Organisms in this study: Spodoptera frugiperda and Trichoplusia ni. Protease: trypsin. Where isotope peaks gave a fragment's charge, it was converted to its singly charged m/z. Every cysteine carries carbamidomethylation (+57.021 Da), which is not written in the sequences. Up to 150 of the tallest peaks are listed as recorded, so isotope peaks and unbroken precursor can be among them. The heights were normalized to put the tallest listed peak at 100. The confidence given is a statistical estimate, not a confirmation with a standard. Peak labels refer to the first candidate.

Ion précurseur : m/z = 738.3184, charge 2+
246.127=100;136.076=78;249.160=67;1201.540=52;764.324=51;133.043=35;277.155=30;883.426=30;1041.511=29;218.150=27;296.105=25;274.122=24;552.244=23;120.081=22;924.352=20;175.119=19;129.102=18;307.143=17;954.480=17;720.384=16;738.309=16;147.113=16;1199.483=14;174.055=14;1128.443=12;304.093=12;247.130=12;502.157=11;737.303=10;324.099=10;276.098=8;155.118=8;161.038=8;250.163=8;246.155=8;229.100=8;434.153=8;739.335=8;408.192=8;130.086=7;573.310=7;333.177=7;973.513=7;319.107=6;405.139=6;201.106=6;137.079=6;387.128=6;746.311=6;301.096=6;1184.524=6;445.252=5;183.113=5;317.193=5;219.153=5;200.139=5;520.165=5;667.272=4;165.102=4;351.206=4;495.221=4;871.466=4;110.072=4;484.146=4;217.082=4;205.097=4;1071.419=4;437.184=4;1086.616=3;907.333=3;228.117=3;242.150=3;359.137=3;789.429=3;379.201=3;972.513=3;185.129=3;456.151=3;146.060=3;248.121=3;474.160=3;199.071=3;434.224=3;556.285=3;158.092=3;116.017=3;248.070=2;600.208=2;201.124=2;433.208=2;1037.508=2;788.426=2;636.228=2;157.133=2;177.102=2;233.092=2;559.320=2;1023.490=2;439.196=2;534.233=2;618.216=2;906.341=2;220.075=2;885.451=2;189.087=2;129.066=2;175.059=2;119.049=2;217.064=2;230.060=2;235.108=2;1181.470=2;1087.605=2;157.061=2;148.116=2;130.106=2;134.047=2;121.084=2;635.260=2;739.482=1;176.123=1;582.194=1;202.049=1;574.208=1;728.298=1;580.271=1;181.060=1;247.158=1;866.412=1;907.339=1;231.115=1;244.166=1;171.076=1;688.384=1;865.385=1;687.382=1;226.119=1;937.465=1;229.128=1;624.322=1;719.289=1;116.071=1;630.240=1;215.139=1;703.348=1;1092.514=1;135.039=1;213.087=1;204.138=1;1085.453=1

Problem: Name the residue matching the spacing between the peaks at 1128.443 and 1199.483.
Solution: Gap: 71.040 | Match: alanine (A) | Residue mass: 71.037

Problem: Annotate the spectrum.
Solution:
- 147.113: y1
- 307.143: y2
- 408.192: y3
- 495.221: y4
- 552.244: y5
- 667.272: y6
- 764.324: y7
- 924.352: y8
- 1071.419: y9
- 1128.443: y10
- 1199.483: y11
- 277.155: b2
- 129.102: y1-H2O
- 130.086: y1-NH3
- 534.233: y5-H2O
- 746.311: y7-H2O
- 906.341: y8-H2O
- 907.333: y8-NH3
- 1181.470: y11-H2O
- 249.160: a2
- 242.150: LAG internal
- 618.216: PDGSTC internal
- 120.081: F immonium
- 133.043: C(cam) immonium
- 136.076: Y immonium
- 121.084: F immonium M+1
- 130.106: y1-H2O M+1
- 134.047: C(cam) immonium M+1
- 137.079: Y immonium M+1
- 148.116: y1 M+1
- 250.163: a2 M+1
- 907.339: y8-H2O M+1

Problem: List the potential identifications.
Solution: YLAGFCPDGSTCK - very strong